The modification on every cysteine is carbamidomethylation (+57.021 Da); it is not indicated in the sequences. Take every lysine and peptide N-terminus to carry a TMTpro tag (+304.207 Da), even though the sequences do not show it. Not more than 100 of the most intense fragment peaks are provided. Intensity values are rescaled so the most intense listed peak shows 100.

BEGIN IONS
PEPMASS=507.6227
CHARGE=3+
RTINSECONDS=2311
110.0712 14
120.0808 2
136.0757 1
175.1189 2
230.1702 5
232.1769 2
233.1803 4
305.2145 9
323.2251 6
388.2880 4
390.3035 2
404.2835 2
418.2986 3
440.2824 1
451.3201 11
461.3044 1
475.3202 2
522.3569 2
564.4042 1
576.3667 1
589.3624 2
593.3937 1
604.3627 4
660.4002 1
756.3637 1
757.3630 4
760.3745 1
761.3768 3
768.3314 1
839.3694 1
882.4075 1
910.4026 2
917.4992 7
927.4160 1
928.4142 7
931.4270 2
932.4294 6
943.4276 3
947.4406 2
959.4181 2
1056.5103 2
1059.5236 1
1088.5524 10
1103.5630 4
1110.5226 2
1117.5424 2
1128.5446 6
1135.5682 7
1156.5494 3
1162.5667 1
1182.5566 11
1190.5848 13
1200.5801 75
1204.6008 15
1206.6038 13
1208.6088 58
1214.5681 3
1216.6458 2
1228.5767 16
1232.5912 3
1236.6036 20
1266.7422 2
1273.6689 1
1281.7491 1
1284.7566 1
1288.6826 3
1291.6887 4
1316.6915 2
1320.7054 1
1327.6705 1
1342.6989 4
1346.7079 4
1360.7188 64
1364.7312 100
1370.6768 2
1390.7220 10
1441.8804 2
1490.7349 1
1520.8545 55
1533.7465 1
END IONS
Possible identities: no peptide assigned

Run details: This sample is of Rattus norvegicus origin. Experimental condition: material: hippocampus; time: aged (70 weeks old at start); tmt mix: ethanol gavage and water gavage rats; fraction: 4. Protease for the digest: trypsin. Instrument: Q Exactive HF.